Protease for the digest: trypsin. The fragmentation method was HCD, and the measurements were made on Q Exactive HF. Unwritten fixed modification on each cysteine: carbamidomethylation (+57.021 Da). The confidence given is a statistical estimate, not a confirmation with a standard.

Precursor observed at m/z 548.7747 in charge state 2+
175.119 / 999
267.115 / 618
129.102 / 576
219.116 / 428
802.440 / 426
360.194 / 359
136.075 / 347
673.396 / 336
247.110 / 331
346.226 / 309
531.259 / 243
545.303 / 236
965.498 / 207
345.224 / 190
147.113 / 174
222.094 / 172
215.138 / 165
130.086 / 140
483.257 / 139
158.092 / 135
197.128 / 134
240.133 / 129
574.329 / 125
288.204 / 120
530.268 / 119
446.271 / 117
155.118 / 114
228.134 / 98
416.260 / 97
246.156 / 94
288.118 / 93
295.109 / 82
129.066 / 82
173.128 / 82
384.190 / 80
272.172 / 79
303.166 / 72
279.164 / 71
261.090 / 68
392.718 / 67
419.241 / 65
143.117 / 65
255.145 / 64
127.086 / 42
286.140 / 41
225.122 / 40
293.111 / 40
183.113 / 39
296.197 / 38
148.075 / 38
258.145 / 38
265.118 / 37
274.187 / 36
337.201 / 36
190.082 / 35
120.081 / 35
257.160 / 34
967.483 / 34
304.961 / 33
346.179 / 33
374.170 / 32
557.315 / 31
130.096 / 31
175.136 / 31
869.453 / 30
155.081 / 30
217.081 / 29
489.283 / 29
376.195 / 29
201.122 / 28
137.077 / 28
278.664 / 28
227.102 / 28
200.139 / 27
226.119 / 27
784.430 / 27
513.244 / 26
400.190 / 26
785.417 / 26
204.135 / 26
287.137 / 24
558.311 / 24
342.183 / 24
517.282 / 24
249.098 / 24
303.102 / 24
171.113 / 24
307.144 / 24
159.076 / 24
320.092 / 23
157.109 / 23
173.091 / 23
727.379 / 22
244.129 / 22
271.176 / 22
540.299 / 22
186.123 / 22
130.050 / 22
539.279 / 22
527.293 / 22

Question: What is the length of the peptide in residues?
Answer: The peptide is 8 residues long.

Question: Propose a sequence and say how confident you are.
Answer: MYEKEQLR, confident

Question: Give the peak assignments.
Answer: 175.119 = y1, 267.115 = a2, 802.440 = y6, 136.075 = imm Y, 673.396 = y5, 545.303 = y4, 965.498 = y7, 483.257 = y7(2+), 158.092 = y1-17, 288.204 = y2, 416.260 = y3, 295.109 = b2, 392.718 = y6-18(2+), 337.201 = y5(2+), 137.077 = imm Y 13C, 784.430 = y6-18, 785.417 = y6-17, 157.109 = y1-18, 271.176 = y2-17, 527.293 = y4-18

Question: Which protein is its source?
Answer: Symplekin (Sympk, Q80X82), residues 739 to 746.

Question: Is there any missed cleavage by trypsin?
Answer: Yes: after K4 (1 in all).